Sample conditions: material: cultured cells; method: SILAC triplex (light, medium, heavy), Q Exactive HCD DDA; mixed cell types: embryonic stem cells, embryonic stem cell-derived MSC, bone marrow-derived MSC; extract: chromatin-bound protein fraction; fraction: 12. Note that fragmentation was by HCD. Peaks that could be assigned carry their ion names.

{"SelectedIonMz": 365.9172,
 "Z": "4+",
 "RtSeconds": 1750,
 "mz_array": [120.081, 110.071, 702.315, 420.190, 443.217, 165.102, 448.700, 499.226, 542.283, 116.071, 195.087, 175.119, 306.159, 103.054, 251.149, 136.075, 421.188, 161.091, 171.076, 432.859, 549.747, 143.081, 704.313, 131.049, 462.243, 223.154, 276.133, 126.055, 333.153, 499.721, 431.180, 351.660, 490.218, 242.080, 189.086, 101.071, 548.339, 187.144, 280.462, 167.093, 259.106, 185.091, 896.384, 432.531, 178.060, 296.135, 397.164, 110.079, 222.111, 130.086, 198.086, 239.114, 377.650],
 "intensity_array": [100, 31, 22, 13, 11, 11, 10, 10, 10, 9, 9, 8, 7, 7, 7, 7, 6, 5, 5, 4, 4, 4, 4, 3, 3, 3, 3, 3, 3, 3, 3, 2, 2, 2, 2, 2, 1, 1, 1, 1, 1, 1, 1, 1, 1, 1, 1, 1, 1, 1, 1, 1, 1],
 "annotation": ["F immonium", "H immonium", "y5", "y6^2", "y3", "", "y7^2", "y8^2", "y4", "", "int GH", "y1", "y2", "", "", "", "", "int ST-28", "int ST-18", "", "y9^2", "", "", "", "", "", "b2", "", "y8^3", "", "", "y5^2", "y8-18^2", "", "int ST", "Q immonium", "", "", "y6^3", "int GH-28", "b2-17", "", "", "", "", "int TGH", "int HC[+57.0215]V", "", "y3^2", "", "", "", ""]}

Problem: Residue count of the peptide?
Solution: The peptide has 12 residues.

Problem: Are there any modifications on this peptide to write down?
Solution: Yes. On the peptide: carbamidomethylation on C8.

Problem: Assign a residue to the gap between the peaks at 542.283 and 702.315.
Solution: A difference of 160.032 is observed; it matches cysteine (C) with carbamidomethylation, residue mass 160.031.

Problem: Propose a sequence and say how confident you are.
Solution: FQSTTGHC[+57.0215]VHMR
Assignment confidence: 0.99